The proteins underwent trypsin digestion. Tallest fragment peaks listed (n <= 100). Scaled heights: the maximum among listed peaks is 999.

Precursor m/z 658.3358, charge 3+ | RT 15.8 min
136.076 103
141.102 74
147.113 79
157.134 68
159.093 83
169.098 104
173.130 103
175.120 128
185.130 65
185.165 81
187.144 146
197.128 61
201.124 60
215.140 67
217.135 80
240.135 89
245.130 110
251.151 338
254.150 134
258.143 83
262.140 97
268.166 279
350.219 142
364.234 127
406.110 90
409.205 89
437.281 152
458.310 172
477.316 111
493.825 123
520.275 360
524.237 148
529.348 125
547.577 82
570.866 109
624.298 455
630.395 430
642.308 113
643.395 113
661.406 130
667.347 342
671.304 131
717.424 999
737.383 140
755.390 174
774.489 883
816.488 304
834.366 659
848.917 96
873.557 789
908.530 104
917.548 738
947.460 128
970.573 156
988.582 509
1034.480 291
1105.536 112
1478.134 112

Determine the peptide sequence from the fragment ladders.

With m/z 658.3358 and charge 3+, the precursor has a neutral mass of 1971.986 Da.

y series, read from the C-terminus, starting from water plus a proton (19.018):
y1 147.113: +128.095 = K
y2 262.140: +115.027 = D
y3 409.205: +147.065 = F
y4 524.237: +115.032 = D
y5 671.304: +147.067 = F
y6 834.366: +163.062 = Y
y7 947.460: +113.094 = L/I
y8 1034.480: +87.020 = S
y9 1105.536: +71.056 = A
Beyond the last y ion, up to the whole peptide (MH+): 867.46 = an unread stretch

The b-ion series, read from the N-terminus, with a start of 1.007 (one proton):
b2 169.098: +168.091 = a gap that may be A + P (this step gives no order)
b3 268.166: +99.068 = V
b ion 642.308: +374.142 = an unread stretch
b ion 755.390: +113.082 = L/I

Between the cleavages of b 755.390 and y 1105.536, by the precursor mass: 113.07 = L/I

Result: [gap 168.091]V[gap 374.142]LLASLYFDFDK, incomplete where a mass is shown. Read L as L or I.

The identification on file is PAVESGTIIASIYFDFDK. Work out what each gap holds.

- PA: calculated 168.090, observed 168.091
- ESGT: calculated 374.144, observed 374.142
Total: 1971.983 Da calculated, 1971.986 Da from the precursor.

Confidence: high
Assignments:
136.076,imm Y
141.102,a2
147.113,y1
169.098,b2
262.140,y2
268.166,b3
409.205,y3
524.237,y4
624.298,b7-H2O
642.308,b7
671.304,y5
737.383,b8-H2O
755.390,b8
834.366,y6
947.460,y7
1034.480,y8
1105.536,y9